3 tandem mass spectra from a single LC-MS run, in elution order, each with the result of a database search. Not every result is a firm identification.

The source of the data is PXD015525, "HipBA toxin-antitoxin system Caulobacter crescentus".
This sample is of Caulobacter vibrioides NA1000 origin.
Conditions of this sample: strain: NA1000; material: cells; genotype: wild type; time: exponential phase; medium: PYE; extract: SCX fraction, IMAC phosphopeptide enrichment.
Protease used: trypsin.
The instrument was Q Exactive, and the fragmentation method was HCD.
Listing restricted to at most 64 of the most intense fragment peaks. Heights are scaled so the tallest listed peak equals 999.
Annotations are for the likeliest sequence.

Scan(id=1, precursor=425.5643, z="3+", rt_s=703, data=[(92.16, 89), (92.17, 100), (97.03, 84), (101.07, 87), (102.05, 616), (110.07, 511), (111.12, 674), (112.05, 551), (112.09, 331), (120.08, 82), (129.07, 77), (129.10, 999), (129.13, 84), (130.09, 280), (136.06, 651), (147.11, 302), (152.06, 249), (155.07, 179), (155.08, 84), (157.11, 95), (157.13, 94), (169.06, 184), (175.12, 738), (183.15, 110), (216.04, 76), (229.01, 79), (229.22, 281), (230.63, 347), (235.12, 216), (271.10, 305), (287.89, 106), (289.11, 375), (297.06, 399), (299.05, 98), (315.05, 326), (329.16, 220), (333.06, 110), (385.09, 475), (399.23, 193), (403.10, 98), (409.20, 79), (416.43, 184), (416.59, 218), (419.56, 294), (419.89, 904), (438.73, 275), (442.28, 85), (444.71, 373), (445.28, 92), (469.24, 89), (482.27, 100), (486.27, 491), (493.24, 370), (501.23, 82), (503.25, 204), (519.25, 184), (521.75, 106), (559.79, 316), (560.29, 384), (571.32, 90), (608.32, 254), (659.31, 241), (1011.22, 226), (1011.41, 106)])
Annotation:
175.12 y1
230.63 y3 2+
438.73 y7 2+
503.25 y8 2+
559.79 y9 2+
399.23 b3
486.27 b4
157.11 y1-H2O
659.31 y5-NH3
469.24 b4-NH3
419.56 precursor-H2O 3+
419.89 precursor-NH3 3+
102.05 imm. E
112.09 imm. R-NH3
560.29 y9 2+ 13C
Peptide call: RIESLSERER, highly likely, 95%
Molecular formula: C51H91N19O19 | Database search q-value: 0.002

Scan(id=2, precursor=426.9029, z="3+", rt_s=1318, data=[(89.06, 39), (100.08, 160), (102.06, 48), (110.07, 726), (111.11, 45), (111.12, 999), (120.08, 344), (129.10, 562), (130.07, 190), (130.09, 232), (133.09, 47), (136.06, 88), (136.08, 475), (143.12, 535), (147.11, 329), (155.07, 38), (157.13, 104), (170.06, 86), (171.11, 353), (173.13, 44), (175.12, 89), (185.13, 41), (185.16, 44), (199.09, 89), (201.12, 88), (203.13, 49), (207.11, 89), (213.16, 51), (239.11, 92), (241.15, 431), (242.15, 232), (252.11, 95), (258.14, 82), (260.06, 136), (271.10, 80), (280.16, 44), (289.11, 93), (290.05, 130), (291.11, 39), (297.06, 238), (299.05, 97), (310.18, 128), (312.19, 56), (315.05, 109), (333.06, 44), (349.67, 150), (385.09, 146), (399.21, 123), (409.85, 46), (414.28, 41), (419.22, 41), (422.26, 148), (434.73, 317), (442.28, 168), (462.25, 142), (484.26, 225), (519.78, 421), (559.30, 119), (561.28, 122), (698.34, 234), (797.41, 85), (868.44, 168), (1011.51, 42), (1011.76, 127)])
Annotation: no ion series assigned
Peptide call: not identified

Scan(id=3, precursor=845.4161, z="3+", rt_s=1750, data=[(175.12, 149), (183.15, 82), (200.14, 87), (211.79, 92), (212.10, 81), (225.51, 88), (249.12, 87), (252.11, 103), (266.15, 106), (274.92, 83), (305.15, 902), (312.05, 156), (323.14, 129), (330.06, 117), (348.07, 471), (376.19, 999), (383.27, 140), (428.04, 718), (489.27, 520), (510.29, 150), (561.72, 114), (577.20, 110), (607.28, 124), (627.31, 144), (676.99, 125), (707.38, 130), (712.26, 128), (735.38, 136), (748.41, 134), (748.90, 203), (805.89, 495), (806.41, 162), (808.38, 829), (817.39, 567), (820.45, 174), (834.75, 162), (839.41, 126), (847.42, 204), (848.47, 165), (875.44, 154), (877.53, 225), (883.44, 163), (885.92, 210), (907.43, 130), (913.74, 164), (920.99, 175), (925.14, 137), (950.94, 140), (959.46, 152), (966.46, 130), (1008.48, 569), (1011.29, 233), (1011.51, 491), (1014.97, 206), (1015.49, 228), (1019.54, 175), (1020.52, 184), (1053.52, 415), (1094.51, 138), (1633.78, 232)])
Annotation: no ion series assigned
Peptide call: no reliable match